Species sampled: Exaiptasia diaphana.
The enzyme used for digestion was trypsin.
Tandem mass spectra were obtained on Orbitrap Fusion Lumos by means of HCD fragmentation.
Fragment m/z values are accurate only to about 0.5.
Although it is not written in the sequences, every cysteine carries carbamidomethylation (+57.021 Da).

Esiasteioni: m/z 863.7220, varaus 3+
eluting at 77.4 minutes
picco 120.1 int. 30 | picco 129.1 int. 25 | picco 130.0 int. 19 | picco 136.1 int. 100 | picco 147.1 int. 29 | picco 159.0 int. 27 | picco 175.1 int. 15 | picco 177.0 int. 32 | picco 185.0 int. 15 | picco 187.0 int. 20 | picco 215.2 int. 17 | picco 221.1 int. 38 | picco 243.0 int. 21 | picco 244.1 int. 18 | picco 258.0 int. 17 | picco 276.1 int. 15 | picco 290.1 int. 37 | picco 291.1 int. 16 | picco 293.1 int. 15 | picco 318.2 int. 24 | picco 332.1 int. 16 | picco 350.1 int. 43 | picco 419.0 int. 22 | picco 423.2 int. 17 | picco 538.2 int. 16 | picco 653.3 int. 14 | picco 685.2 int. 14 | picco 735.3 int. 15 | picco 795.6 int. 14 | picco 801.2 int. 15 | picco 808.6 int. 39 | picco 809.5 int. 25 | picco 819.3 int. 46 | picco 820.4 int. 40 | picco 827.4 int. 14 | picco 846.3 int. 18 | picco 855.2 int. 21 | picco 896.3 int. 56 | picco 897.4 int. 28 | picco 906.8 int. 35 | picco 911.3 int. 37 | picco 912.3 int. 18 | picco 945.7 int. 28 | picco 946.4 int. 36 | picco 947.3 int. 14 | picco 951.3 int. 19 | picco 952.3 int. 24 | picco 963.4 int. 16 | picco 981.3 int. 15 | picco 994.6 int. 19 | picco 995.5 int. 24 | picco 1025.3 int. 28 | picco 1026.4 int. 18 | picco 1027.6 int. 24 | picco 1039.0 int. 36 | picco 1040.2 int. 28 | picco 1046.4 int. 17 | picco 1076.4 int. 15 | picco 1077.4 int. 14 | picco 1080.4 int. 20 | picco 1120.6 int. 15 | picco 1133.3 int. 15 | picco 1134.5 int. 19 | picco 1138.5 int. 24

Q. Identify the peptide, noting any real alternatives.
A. {"YGEYSVYSTFQSHEPEFDYLK": 0.99}

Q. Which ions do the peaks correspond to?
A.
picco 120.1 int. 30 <Imm-F> | picco 129.1 int. 25 <unknown> | picco 130.0 int. 19 <unknown> | picco 136.1 int. 100 <Imm-Y> | picco 147.1 int. 29 <y1> | picco 159.0 int. 27 <unknown> | picco 175.1 int. 15 <unknown> | picco 177.0 int. 32 <unknown> | picco 185.0 int. 15 <unknown> | picco 187.0 int. 20 <unknown> | picco 215.2 int. 17 <unknown> | picco 221.1 int. 38 <b2> | picco 243.0 int. 21 <unknown> | picco 244.1 int. 18 <unknown> | picco 258.0 int. 17 <unknown> | picco 276.1 int. 15 <unknown> | picco 290.1 int. 37 <unknown> | picco 291.1 int. 16 <unknown> | picco 293.1 int. 15 <unknown> | picco 318.2 int. 24 <unknown> | picco 332.1 int. 16 <b3-H2O> | picco 350.1 int. 43 <b3> | picco 419.0 int. 22 <unknown> | picco 423.2 int. 17 <y3> | picco 538.2 int. 16 <y4> | picco 653.3 int. 14 <unknown> | picco 685.2 int. 14 <y5> | picco 735.3 int. 15 <unknown> | picco 795.6 int. 14 <unknown> | picco 801.2 int. 15 <unknown> | picco 808.6 int. 39 <unknown> | picco 809.5 int. 25 <unknown> | picco 819.3 int. 46 <unknown> | picco 820.4 int. 40 <unknown> | picco 827.4 int. 14 <unknown> | picco 846.3 int. 18 <unknown> | picco 855.2 int. 21 <unknown> | picco 896.3 int. 56 <unknown> | picco 897.4 int. 28 <unknown> | picco 906.8 int. 35 <unknown> | picco 911.3 int. 37 <y7> | picco 912.3 int. 18 <y7 13C> | picco 945.7 int. 28 <unknown> | picco 946.4 int. 36 <y15^2+> | picco 947.3 int. 14 <unknown> | picco 951.3 int. 19 <unknown> | picco 952.3 int. 24 <unknown> | picco 963.4 int. 16 <unknown> | picco 981.3 int. 15 <unknown> | picco 994.6 int. 19 <unknown> | picco 995.5 int. 24 <y16^2+> | picco 1025.3 int. 28 <unknown> | picco 1026.4 int. 18 <unknown> | picco 1027.6 int. 24 <unknown> | picco 1039.0 int. 36 <y17^2+> | picco 1040.2 int. 28 <unknown> | picco 1046.4 int. 17 <unknown> | picco 1076.4 int. 15 <unknown> | picco 1077.4 int. 14 <unknown> | picco 1080.4 int. 20 <unknown> | picco 1120.6 int. 15 <y18^2+> | picco 1133.3 int. 15 <unknown> | picco 1134.5 int. 19 <unknown> | picco 1138.5 int. 24 <unknown>

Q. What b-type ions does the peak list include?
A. b2 and b3.

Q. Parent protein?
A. Serine/threonine-protein phosphatase 2A 55 kDa regulatory subunit B (A0A913X7X2), residues 65 to 85; number of other genes with the same peptide: 1.

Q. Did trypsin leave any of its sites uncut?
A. The peptide contains none.

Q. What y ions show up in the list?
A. y1, y3, y4, y5, y7, y15, y16, y17 and y18.